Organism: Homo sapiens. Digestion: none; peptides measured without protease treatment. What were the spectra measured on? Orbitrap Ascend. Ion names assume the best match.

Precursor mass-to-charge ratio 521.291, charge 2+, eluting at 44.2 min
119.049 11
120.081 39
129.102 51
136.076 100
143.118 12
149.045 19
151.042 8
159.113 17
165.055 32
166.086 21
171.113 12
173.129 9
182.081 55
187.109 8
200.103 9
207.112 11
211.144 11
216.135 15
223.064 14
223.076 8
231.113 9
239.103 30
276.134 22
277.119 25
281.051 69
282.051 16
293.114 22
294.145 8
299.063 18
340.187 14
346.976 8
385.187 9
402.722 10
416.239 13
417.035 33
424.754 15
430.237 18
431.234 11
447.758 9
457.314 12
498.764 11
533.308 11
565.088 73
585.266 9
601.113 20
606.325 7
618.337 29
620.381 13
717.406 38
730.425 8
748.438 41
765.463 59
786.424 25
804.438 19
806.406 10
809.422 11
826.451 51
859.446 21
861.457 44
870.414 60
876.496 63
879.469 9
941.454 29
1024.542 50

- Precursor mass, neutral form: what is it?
  Take the m/z, subtract 1.00728, multiply what remains by 2, and you get 1040.567 Da.

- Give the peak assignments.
    120.08 imm. F
  136.08 imm. Y
  166.09 y1
  216.14 b2
  276.13 y2-H2O
  277.12 y2-NH3
  294.15 y2
  430.24 b8-NH3++
  457.31 b4
  585.27 y5
  620.38 b5
  730.43 b7-H2O
  748.44 b7
  809.42 y7-NH3
  826.45 y7
  876.50 b8

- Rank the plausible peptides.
  SKKLYGAQF
Confidence: 99%
Also possible: n/a
Apparently also in the isolation window: AKRFDVSGY (2+), giving y1 182.08, y2 239.10, b5 618.34, b6 717.41, b7 804.44, b8 861.46